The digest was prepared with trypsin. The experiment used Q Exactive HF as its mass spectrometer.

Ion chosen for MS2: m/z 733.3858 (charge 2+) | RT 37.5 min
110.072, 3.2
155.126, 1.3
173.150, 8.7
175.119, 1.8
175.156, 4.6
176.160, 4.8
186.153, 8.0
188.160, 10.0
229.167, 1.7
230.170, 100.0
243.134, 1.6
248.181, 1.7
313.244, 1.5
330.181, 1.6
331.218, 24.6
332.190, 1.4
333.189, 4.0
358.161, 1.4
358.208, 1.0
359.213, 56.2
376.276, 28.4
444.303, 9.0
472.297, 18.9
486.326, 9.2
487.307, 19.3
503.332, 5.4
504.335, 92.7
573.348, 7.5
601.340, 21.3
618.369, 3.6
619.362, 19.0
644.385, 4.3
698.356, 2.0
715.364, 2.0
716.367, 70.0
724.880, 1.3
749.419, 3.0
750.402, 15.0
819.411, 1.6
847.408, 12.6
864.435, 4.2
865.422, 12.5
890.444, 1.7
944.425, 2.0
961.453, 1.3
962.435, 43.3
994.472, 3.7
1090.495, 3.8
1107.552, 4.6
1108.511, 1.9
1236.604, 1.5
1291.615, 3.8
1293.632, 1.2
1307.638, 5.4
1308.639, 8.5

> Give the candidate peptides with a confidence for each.
  [TMT6plex]-ELEDMN[Deamidated]QK[TMT6plex] (99%)

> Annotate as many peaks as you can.
230.170 (cleaved tag), 243.134 (int(LE)), 331.218 (a1), 358.161 (int(LED)), 359.213 (b1), 376.276 (y1), 444.303 (a2), 472.297 (b2), 486.326 (y2-H2O), 487.307 (y2-NH3), 504.335 (y2), 573.348 (a3), 601.340 (b3), 619.362 (y3), 698.356 (b4-H2O), 716.367 (b4), 750.402 (y4), 819.411 (a5), 847.408 (b5), 865.422 (y5), 944.425 (b6-H2O), 962.435 (b6), 994.472 (y6), 1090.495 (b7), 1107.552 (y7)

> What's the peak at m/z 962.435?
Ion: b6. m/z: 962.435. Corresponds to the first 6 residues (ELEDMN), charge 1+.

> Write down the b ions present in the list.
b1, b2, b3, b4, b5, b6 and b7.

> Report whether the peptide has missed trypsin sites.
None were missed.

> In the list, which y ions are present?
y1, y2, y3, y4, y5, y6 and y7.